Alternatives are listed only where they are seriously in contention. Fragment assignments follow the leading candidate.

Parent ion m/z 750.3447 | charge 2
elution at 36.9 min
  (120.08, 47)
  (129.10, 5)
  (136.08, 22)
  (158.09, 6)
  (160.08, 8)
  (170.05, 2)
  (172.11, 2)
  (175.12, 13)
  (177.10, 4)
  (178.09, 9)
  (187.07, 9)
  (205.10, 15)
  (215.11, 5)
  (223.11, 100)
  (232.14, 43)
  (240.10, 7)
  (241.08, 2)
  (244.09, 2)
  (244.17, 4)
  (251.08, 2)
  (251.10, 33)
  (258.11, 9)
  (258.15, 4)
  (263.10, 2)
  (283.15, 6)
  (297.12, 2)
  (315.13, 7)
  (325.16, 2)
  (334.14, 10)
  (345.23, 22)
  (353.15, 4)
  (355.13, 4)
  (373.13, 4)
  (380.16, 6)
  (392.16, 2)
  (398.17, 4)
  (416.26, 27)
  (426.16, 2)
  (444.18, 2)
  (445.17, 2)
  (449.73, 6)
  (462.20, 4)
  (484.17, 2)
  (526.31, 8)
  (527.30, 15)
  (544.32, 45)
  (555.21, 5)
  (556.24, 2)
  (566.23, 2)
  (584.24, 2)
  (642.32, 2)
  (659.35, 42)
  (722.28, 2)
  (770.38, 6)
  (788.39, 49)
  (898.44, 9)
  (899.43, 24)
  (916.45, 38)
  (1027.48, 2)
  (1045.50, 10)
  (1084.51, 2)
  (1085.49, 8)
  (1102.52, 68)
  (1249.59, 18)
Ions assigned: y1 at 175.12, y2 at 232.14, y3 at 345.23, y4 at 416.26, y5 at 544.32, y6 at 659.35, y7 at 788.39, y8 at 916.45, y9 at 1045.50, y10 at 1102.52, y11 at 1249.59, b2 at 251.10, b3 at 398.17, b5 at 584.24, y1-NH3 at 158.09, y2-NH3 at 215.11, y5-NH3 at 527.30, y6-NH3 at 642.32, y7-H2O at 770.38, y8-H2O at 898.44, y8-NH3 at 899.43, y8-H2O 2+ at 449.73, y9-H2O at 1027.48, y10-H2O at 1084.51, y10-NH3 at 1085.49, b3-H2O at 380.16, b5-H2O at 566.23, a2 at 223.11, int FG-CO at 177.10, int GE at 187.07, int FG at 205.10, int EQ-H2O at 240.10, int DQ at 244.09, int EQ at 258.11, int GEQ-H2O at 297.12, int GEQ at 315.13, int FGE at 334.14, int QED-H2O at 355.13, int QED at 373.13, int FGEQ at 462.20, immonium F at 120.08, immonium Y at 136.08
Sequence: SYFGEQEDQALGR (confidence 99%)
PTMs: none; Chemical formula: C64H94N18O24; Explained intensity: 91%; Source protein: Protein-arginine deiminase type-1 (PADI1, Q9ULC6); Position in protein: 95-107; Neutral mass: 1498.675 Da; Residues the ladder does not order: S1-Y2

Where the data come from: The biological source of the sample is Homo sapiens. Fragmentation mode: HCD.